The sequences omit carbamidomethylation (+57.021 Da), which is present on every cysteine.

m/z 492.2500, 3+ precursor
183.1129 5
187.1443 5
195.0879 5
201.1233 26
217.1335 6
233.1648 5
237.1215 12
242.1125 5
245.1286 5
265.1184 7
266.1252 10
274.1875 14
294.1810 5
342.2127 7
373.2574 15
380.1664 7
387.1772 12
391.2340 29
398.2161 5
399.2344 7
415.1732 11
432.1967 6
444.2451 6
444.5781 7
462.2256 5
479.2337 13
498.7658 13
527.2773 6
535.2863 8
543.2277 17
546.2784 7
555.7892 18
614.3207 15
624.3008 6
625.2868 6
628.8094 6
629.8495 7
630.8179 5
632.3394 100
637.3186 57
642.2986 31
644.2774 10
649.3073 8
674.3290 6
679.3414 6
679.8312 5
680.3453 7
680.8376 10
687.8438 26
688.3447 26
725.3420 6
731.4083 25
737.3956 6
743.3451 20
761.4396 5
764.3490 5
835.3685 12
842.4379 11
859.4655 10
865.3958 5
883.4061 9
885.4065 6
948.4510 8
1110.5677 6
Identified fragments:
m/z 294.1810: y2 +FK
m/z 391.2340: y3 +P
m/z 535.2863: y5 +GS
m/z 632.3394: y6 +P
m/z 731.4083: y7 +V
m/z 859.4655: y8 +Q
m/z 498.7658: y9++ +H
m/z 527.2773: y10++ +G
m/z 1110.5677: y11 +G
m/z 555.7892: y11++
m/z 637.3186: y12++ +Y
m/z 687.8438: y13++ +T
m/z 201.1233: b2 +VT
m/z 743.3451: b7
m/z 842.4379: y8-NH3
m/z 628.8094: y12-NH3++
m/z 183.1129: b2-H2O
m/z 725.3420: b7-H2O
m/z 195.0879: int. GH
m/z 217.1335: int. PF-CO
m/z 237.1215: int. TY-CO
m/z 242.1125: int. PGS
m/z 245.1286: int. PF
m/z 265.1184: int. TY
m/z 266.1252: int. HQ
m/z 380.1664: int. GGHQ
m/z 415.1732: int. YGGH
m/z 688.3447: y13++ M+1
Match: VTYGGHQVPGSPFK with an M+1 precursor
ID confidence: fairly high
Competing matches: none
Modified residues: none; Chemical formula: C68H100N18O19; Intensity explained: 61%; Cleavages seen: 11 of 13; Protein's organism: Homo sapiens; Measured neutral mass: 1473.728 Da (M+1 peak); Order not fixed by the main ion series: G10-S11, F13-K14

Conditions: The sample was obtained from Homo sapiens. Conditions of this sample: material: exosomes (extracellular vesicles) from AML blasts; clinical group: acute myeloid leukemia; method: LC-MS/MS, Q Exactive. How were the ions fragmented? By HCD.